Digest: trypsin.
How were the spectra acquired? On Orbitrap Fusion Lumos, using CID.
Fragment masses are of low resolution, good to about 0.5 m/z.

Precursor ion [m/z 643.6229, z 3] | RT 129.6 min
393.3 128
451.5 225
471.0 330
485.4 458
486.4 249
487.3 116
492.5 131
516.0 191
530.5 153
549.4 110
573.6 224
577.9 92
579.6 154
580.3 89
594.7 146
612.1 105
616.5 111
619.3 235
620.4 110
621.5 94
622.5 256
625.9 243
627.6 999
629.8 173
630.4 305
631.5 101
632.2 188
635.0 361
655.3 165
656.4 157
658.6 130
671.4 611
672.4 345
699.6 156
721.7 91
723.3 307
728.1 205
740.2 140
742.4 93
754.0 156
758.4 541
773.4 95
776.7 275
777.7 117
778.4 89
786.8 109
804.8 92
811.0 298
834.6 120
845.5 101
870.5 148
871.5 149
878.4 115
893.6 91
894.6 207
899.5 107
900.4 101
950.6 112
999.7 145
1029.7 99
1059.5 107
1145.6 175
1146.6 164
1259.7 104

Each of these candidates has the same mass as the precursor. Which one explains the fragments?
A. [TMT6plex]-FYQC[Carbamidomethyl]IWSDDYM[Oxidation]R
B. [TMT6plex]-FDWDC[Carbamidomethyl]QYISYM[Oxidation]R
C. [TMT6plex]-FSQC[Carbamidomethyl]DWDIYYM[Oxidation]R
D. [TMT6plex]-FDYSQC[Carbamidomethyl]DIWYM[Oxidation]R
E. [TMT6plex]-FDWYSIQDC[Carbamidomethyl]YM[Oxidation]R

It's D: [TMT6plex]-FDYSQC[Carbamidomethyl]DIWYM[Oxidation]R.

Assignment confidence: high, 99%
What each peak is: y3+ = 485.4; y4+ = 671.4; y6+ = 899.5; y7+ = 1059.5; y7++ = 530.5; b2+ = 492.5; b3+ = 655.3; b4+ = 742.4; b5+ = 870.5; b6++ = 516.0; b7+ = 1145.6; b7++ = 573.6; b9++ = 723.3; a3+ = 627.6; y4+ M+1 = 672.4